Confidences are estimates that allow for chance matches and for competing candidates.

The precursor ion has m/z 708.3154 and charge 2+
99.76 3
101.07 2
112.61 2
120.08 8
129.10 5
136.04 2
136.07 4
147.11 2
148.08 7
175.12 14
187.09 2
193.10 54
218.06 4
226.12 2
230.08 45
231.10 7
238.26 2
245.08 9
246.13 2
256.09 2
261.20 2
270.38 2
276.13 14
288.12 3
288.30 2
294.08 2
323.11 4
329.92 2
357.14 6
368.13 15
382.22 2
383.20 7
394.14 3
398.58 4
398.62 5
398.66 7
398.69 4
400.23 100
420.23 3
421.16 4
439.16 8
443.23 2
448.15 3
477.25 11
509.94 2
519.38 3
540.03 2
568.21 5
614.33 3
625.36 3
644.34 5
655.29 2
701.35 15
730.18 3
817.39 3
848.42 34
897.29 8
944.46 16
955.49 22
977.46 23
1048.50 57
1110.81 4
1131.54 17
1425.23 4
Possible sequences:
1. (cam)-YM(ox)AEFSVDPQR (high)
Modifications: carbamidomethylation on the N-terminus and oxidation on M2
Formula: C61H90N16O21S
Monoisotopic mass: 1414.6187 Da
Matched intensity: 60%
Bonds covered: 7 of 10
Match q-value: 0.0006
Protein: 14-3-3 epsilon (Q9U491)
Location: 131-141
Stretches of unproven order: Y1-M2, V7-D8, P9-Q10
Fragment ions:
99.76 3 ?
101.07 2 immonium Q
112.61 2 ?
120.08 8 immonium F
129.10 5 ?
136.04 2 ?
136.07 4 immonium Y
147.11 2 ?
148.08 7 ?
175.12 14 y1
187.09 2 ?
193.10 54 a1
218.06 4 ?
226.12 2 internal PQ
230.08 45 ?
231.10 7 ?
238.26 2 ?
245.08 9 ?
246.13 2 ?
256.09 2 ?
261.20 2 ?
270.38 2 ?
276.13 14 ?
288.12 3 ?
288.30 2 ?
294.08 2 ?
323.11 4 ?
329.92 2 ?
357.14 6 ?
368.13 15 b2
382.22 2 y3-H2O
383.20 7 y3-NH3
394.14 3 ?
398.58 4 ?
398.62 5 ?
398.66 7 ?
398.69 4 ?
400.23 100 y3
420.23 3 ?
421.16 4 b3-H2O
439.16 8 b3
443.23 2 ?
448.15 3 ?
477.25 11 ?
509.94 2 ?
519.38 3 ?
540.03 2 ?
568.21 5 b4
614.33 3 y5
625.36 3 ?
644.34 5 ?
655.29 2 ?
701.35 15 y6
730.18 3 ?
817.39 3 ?
848.42 34 y7
897.29 8 ?
944.46 16 ?
955.49 22 ?
977.46 23 y8
1048.50 57 y9
1110.81 4 ?
1131.54 17 y10-CH4SO
1425.23 4 ?

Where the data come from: The material is from Schistosoma mansoni. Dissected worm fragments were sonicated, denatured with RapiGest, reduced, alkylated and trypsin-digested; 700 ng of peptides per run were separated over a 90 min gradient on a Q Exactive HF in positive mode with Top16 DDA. Experimental condition: material: esophageal fragment of adult worm; time: adult, 45 days after mouse infection. For digestion, trypsin was used. Measurements were performed with Q Exactive HF as the instrument.